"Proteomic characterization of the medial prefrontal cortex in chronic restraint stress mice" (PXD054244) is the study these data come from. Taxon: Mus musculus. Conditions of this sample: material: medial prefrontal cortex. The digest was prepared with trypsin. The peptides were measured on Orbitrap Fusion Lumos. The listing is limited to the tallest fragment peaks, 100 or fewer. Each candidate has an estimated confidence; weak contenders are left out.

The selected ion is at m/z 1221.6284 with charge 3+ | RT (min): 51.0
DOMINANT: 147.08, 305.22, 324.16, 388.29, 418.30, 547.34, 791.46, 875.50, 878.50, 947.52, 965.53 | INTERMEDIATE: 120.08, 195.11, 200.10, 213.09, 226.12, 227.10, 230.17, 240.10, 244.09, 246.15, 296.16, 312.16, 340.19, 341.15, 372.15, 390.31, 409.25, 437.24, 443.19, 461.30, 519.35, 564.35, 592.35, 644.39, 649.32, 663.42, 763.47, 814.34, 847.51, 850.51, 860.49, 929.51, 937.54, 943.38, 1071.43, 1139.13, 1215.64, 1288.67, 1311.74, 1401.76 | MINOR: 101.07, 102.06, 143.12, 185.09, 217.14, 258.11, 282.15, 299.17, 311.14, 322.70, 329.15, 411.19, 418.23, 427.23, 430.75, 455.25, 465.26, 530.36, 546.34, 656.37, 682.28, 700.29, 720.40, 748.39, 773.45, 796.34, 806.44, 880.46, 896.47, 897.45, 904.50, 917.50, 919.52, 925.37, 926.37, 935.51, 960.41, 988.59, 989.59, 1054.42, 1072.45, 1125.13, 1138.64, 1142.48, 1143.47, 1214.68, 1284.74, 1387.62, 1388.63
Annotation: y1 (147.08), y2 (246.15), y14 (1387.62), b1 (418.30), b2 (547.34), b3 (644.39), b4 (791.46), b5 (878.50), b6 (965.53), b9 (1288.67), b10 (1401.76), b15 2+ (1138.64), y3-H2O (299.17), y4-H2O (427.23), b4-H2O (773.45), b5-H2O (860.49), b6-H2O (947.52), a1 (390.31), a2 (519.35), a4 (763.47), a5 (850.51), a6 (937.54), int SP (185.09), int PP (195.11), int QA (200.10), int PD (213.09), int PQ (226.12), int EP (227.10), int EQ-H2O (240.10), int QD (244.09), int EQ (258.11), int SPP (282.15), int EQA-H2O (311.14), int PDV (312.16), int PPE (324.16), int EQA (329.15), int PEL (340.19), int PQD (341.15), int NEQ (372.15), int SPPE (411.19), int PPEL (437.24), int ANEQ (443.19), int K(+304.21)P (530.36), int MK(+304.21) (564.35), int PPELPD (649.32), int VMK(+304.21) (663.42), int PDVMK(+304.21) (875.50), imm(Q) (101.07), imm(E) (102.06), imm(F) (120.08), tag ion (305.22), b15 2+ isotope (1139.13), y14 isotope (1388.63)
Call: (+304.21)-IEPFSSPPELPDVMK(+304.21)PQDSGGSANEQAVQ
Estimated confidence: 0.90
Alternative assignments: none found
Modifications: a TMTpro tag on the N-terminus and a TMTpro tag on K15; Monoisotopic mass: 3661.8431 Da; Precursor error: +5.5 ppm; Matched intensity: 76%; Bonds covered: 11 of 28; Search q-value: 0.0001; Source protein: Elongin-B (Elob, P62869); Residues: 90-118; Protein's organism: Mus musculus